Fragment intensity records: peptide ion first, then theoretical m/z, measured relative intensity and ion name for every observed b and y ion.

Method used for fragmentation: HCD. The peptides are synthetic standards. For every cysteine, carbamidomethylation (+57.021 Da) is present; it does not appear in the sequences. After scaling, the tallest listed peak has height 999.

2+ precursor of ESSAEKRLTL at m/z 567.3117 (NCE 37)
m/z:132.102 | y:370 | annotation:y(1)
m/z:217.082 | y:170 | annotation:b(2)
m/z:233.150 | y:240 | annotation:y(2)
m/z:315.719 | y:110 | annotation:y(5) 2+
m/z:380.240 | y:150 | annotation:y(6) 2+
m/z:415.758 | y:350 | annotation:y(7) 2+
m/z:459.274 | y:709 | annotation:y(8) 2+
m/z:501.764 | y:340 | annotation:b(9) 2+
m/z:502.335 | y:320 | annotation:y(4)
m/z:502.790 | y:470 | annotation:y(9) 2+
m/z:630.430 | y:929 | annotation:y(5)
m/z:759.472 | y:859 | annotation:y(6)
m/z:830.509 | y:719 | annotation:y(7)
m/z:917.541 | y:999 | annotation:y(8)
m/z:1004.573 | y:270 | annotation:y(9)

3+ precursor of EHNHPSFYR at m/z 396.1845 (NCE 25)
m/z:175.119 | y:30 | annotation:y(1)
m/z:259.609 | y:20 | annotation:b(4) 2+
m/z:267.109 | y:70 | annotation:b(2)
m/z:335.171 | y:999 | annotation:y(5) 2+
m/z:338.182 | y:50 | annotation:y(2)
m/z:381.152 | y:80 | annotation:b(3)
m/z:403.701 | y:30 | annotation:y(6) 2+
m/z:460.722 | y:150 | annotation:y(7) 2+
m/z:485.251 | y:230 | annotation:y(3)
m/z:518.211 | y:60 | annotation:b(4)
m/z:529.252 | y:40 | annotation:y(8) 2+
m/z:572.283 | y:420 | annotation:y(4)
m/z:669.336 | y:270 | annotation:y(5)

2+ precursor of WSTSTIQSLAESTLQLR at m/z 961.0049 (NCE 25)
m/z:175.119 | y:190 | annotation:y(1)
m/z:274.119 | y:30 | annotation:b(2)
m/z:288.203 | y:140 | annotation:y(2)
m/z:416.262 | y:180 | annotation:y(3)
m/z:462.198 | y:30 | annotation:b(4)
m/z:529.346 | y:80 | annotation:y(4)
m/z:630.393 | y:110 | annotation:y(5)
m/z:676.330 | y:120 | annotation:b(6)
m/z:717.425 | y:330 | annotation:y(6)
m/z:804.389 | y:160 | annotation:b(7)
m/z:824.449 | y:90 | annotation:y(15) 2+
m/z:846.468 | y:410 | annotation:y(7)
m/z:891.421 | y:40 | annotation:b(8)
m/z:917.505 | y:789 | annotation:y(8)
m/z:1004.505 | y:80 | annotation:b(9)
m/z:1030.589 | y:310 | annotation:y(9)
m/z:1075.542 | y:60 | annotation:b(10)
m/z:1117.621 | y:809 | annotation:y(10)
m/z:1204.584 | y:90 | annotation:b(11)
m/z:1245.680 | y:999 | annotation:y(11)
m/z:1291.616 | y:30 | annotation:b(12)
m/z:1358.764 | y:330 | annotation:y(12)
m/z:1459.812 | y:160 | annotation:y(13)
m/z:1505.748 | y:30 | annotation:b(14)
m/z:1546.844 | y:100 | annotation:y(14)
m/z:1633.807 | y:40 | annotation:b(15)
m/z:1647.891 | y:60 | annotation:y(15)
m/z:1746.891 | y:30 | annotation:b(16)

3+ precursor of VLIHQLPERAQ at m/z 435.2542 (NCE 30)
m/z:213.160 | y:110 | annotation:b(2)
m/z:296.184 | y:40 | annotation:b(5) 2+
m/z:300.659 | y:140 | annotation:y(5) 2+
m/z:374.215 | y:60 | annotation:y(3)
m/z:463.303 | y:60 | annotation:b(4)
m/z:489.759 | y:619 | annotation:y(8) 2+
m/z:503.257 | y:90 | annotation:y(4)
m/z:546.301 | y:170 | annotation:y(9) 2+
m/z:591.361 | y:120 | annotation:b(5)
m/z:600.310 | y:999 | annotation:y(5)
m/z:602.844 | y:170 | annotation:y(10) 2+
m/z:704.445 | y:20 | annotation:b(6)
m/z:713.394 | y:250 | annotation:y(6)
m/z:841.453 | y:390 | annotation:y(7)
m/z:978.512 | y:40 | annotation:y(8)

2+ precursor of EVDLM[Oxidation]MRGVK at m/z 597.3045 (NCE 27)
m/z:147.113 | y:541 | annotation:y(1)
m/z:229.118 | y:333 | annotation:b(2)
m/z:303.203 | y:125 | annotation:y(3)
m/z:344.145 | y:291 | annotation:b(3)
m/z:425.736 | y:666 | annotation:y(7) 2+
m/z:457.229 | y:42 | annotation:b(4)
m/z:459.304 | y:83 | annotation:y(4)
m/z:483.249 | y:708 | annotation:y(8) 2+
m/z:532.783 | y:458 | annotation:y(9) 2+
m/z:590.344 | y:375 | annotation:y(5)
m/z:737.380 | y:416 | annotation:y(6)
m/z:850.464 | y:333 | annotation:y(7)
m/z:891.406 | y:83 | annotation:b(7)
m/z:948.428 | y:125 | annotation:b(8)
m/z:965.491 | y:999 | annotation:y(8)
m/z:1047.496 | y:375 | annotation:b(9)

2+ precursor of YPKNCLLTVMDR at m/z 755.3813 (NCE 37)
m/z:175.119 | y:619 | annotation:y(1)
m/z:261.123 | y:90 | annotation:b(2)
m/z:290.146 | y:50 | annotation:y(2)
m/z:389.218 | y:70 | annotation:b(3)
m/z:421.186 | y:130 | annotation:y(3)
m/z:520.255 | y:90 | annotation:y(4)
m/z:621.302 | y:370 | annotation:y(5)
m/z:625.323 | y:150 | annotation:y(10) 2+
m/z:663.292 | y:30 | annotation:b(5)
m/z:673.850 | y:180 | annotation:y(11) 2+
m/z:734.387 | y:410 | annotation:y(6)
m/z:847.471 | y:270 | annotation:y(7)
m/z:1007.501 | y:480 | annotation:y(8)
m/z:1121.544 | y:999 | annotation:y(9)
m/z:1249.639 | y:360 | annotation:y(10)
m/z:1346.692 | y:80 | annotation:y(11)

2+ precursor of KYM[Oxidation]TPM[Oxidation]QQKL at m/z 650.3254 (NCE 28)
m/z:260.197 | y:999 | annotation:y(2)
m/z:292.166 | y:312 | annotation:b(2)
m/z:388.255 | y:187 | annotation:y(3)
m/z:392.672 | y:250 | annotation:b(6) 2+
m/z:439.201 | y:500 | annotation:b(3)
m/z:456.701 | y:250 | annotation:b(7) 2+
m/z:540.249 | y:624 | annotation:b(4)
m/z:584.778 | y:187 | annotation:b(9) 2+
m/z:760.402 | y:811 | annotation:y(6)
m/z:784.337 | y:437 | annotation:b(6)
m/z:861.450 | y:624 | annotation:y(7)
m/z:912.395 | y:437 | annotation:b(7)
m/z:1008.485 | y:437 | annotation:y(8)
m/z:1040.454 | y:999 | annotation:b(8)
m/z:1171.549 | y:562 | annotation:y(9)

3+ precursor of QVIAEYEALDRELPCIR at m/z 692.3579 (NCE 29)
m/z:175.119 | y:40 | annotation:y(1)
m/z:228.134 | y:110 | annotation:b(2)
m/z:341.218 | y:30 | annotation:b(3)
m/z:472.261 | y:100 | annotation:y(7) 2+
m/z:529.774 | y:20 | annotation:y(8) 2+
m/z:545.286 | y:50 | annotation:y(4)
m/z:586.316 | y:20 | annotation:y(9) 2+
m/z:621.835 | y:110 | annotation:y(10) 2+
m/z:658.370 | y:20 | annotation:y(5)
m/z:686.356 | y:999 | annotation:y(11) 2+
m/z:767.888 | y:410 | annotation:y(12) 2+
m/z:787.413 | y:10 | annotation:y(6)
m/z:832.409 | y:370 | annotation:y(13) 2+
m/z:867.928 | y:789 | annotation:y(14) 2+
m/z:924.470 | y:829 | annotation:y(15) 2+
m/z:943.514 | y:20 | annotation:y(7)
m/z:974.004 | y:50 | annotation:y(16) 2+

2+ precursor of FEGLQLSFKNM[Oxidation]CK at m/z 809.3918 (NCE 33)
m/z:147.113 | y:150 | annotation:y(1)
m/z:277.118 | y:589 | annotation:b(2)
m/z:307.143 | y:160 | annotation:y(2)
m/z:334.140 | y:999 | annotation:b(3)
m/z:447.224 | y:110 | annotation:b(4)
m/z:568.222 | y:140 | annotation:y(4)
m/z:671.336 | y:190 | annotation:y(11) 2+
m/z:696.317 | y:130 | annotation:y(5)
m/z:843.385 | y:140 | annotation:y(6)
m/z:930.417 | y:400 | annotation:y(7)
m/z:1043.501 | y:400 | annotation:y(8)
m/z:1171.560 | y:180 | annotation:y(9)
m/z:1311.640 | y:90 | annotation:b(11)
m/z:1341.665 | y:100 | annotation:y(11)

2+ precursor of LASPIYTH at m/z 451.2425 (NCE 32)
m/z:156.077 | y:989 | annotation:y(1)
m/z:185.128 | y:909 | annotation:b(2)
m/z:257.124 | y:739 | annotation:y(2)
m/z:272.160 | y:150 | annotation:b(3)
m/z:315.666 | y:859 | annotation:y(5) 2+
m/z:359.182 | y:90 | annotation:y(6) 2+
m/z:369.213 | y:40 | annotation:b(4)
m/z:420.188 | y:999 | annotation:y(3)
m/z:533.272 | y:430 | annotation:y(4)
m/z:630.325 | y:529 | annotation:y(5)
m/z:717.357 | y:320 | annotation:y(6)
m/z:788.394 | y:140 | annotation:y(7)

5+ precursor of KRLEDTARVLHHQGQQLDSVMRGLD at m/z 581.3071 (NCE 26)
m/z:134.045 | y:133 | annotation:y(1)
m/z:296.150 | y:22 | annotation:y(5) 2+
m/z:345.684 | y:33 | annotation:y(6) 2+
m/z:389.200 | y:33 | annotation:y(7) 2+
m/z:460.251 | y:55 | annotation:y(4)
m/z:528.962 | y:33 | annotation:b(13) 3+
m/z:547.969 | y:11 | annotation:b(14) 3+
m/z:590.655 | y:344 | annotation:b(15) 3+
m/z:591.292 | y:688 | annotation:y(5)
m/z:633.342 | y:999 | annotation:b(16) 3+
m/z:642.357 | y:33 | annotation:b(5)
m/z:660.381 | y:67 | annotation:b(11) 2+
m/z:671.036 | y:189 | annotation:b(17) 3+
m/z:690.360 | y:111 | annotation:y(6)
m/z:709.379 | y:300 | annotation:b(18) 3+
m/z:728.910 | y:44 | annotation:b(12) 2+
m/z:738.389 | y:178 | annotation:b(19) 3+
m/z:771.412 | y:22 | annotation:b(20) 3+
m/z:777.392 | y:266 | annotation:y(7)
m/z:792.940 | y:11 | annotation:b(13) 2+
m/z:892.419 | y:233 | annotation:y(8)
m/z:1005.503 | y:11 | annotation:y(9)

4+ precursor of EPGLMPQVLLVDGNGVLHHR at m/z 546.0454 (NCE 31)
m/z:175.119 | y:310 | annotation:y(1)
m/z:225.122 | y:80 | annotation:y(3) 2+
m/z:312.178 | y:310 | annotation:y(2)
m/z:359.709 | y:30 | annotation:y(6) 2+
m/z:397.208 | y:40 | annotation:b(4)
m/z:406.223 | y:30 | annotation:y(11) 3+
m/z:416.730 | y:90 | annotation:y(7) 2+
m/z:445.241 | y:509 | annotation:y(8) 2+
m/z:449.237 | y:320 | annotation:y(3)
m/z:502.755 | y:659 | annotation:y(9) 2+
m/z:528.249 | y:230 | annotation:b(5)
m/z:551.978 | y:160 | annotation:y(15) 3+
m/z:552.289 | y:999 | annotation:y(10) 2+
m/z:562.321 | y:360 | annotation:y(4)
m/z:608.831 | y:739 | annotation:y(11) 2+
m/z:625.301 | y:50 | annotation:b(6)
m/z:661.389 | y:90 | annotation:y(5)
m/z:665.373 | y:440 | annotation:y(12) 2+
m/z:714.907 | y:180 | annotation:y(13) 2+
m/z:718.411 | y:170 | annotation:y(6)
m/z:753.360 | y:390 | annotation:b(7)
m/z:832.454 | y:130 | annotation:y(7)
m/z:852.428 | y:430 | annotation:b(8)
m/z:889.475 | y:200 | annotation:y(8)
m/z:965.512 | y:100 | annotation:b(9)
m/z:1004.502 | y:270 | annotation:y(9)
m/z:1103.570 | y:80 | annotation:y(10)